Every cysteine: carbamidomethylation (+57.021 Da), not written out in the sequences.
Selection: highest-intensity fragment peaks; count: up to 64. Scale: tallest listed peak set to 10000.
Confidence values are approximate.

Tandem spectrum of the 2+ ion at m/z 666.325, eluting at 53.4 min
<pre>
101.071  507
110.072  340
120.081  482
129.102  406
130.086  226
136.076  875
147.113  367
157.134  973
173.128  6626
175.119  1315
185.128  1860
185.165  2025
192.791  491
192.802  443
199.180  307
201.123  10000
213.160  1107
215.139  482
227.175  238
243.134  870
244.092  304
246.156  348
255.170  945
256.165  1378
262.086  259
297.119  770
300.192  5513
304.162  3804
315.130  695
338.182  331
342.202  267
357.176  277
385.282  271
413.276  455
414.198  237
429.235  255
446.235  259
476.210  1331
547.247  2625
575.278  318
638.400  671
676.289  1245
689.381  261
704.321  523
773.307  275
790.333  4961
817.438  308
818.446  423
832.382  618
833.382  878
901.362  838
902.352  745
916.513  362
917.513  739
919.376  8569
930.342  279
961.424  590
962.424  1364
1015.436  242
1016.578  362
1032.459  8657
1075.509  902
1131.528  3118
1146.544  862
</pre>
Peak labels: {"175.119": "y1 +R", "304.162": "y2 +E", "476.210": "y4 +GD", "547.247": "y5 +A", "676.289": "y6 +E", "790.333": "y7 +N", "919.376": "y8 +E", "1032.459": "y9 +I", "1131.528": "y10 +V", "201.123": "b2 +SL", "300.192": "b3 +V", "413.276": "b4 +I", "773.307": "y7-NH3", "901.362": "y8-H2O", "902.352": "y8-NH3", "1015.436": "y9-NH3", "173.128": "a2", "385.282": "a4", "185.165": "internal LV-CO", "213.160": "internal LV", "215.139": "internal IE-CO", "243.134": "internal IE", "244.092": "internal EN", "297.119": "internal NEA-H2O", "315.130": "internal NEA", "342.202": "internal VIE", "357.176": "internal IEN"}
Assignment: SLVIENEAGDER - secure, 99%
PTMs: none | Chemical formula: C54H90N16O23 | Calculated monoisotopic mass: 1330.6365 Da | Intensity explained: 76% | Cleavages seen: 9 of 11 | Source protein: Inter-alpha-trypsin inhibitor heavy chain H2 (ITIH2, P19823) | Protein's organism: Homo sapiens | Precursor neutral mass: 1330.635 Da

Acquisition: The origin of the sample is Homo sapiens. The sample: material: saliva; clinical group: healthy; fraction: 3. Fragmentation | HCD.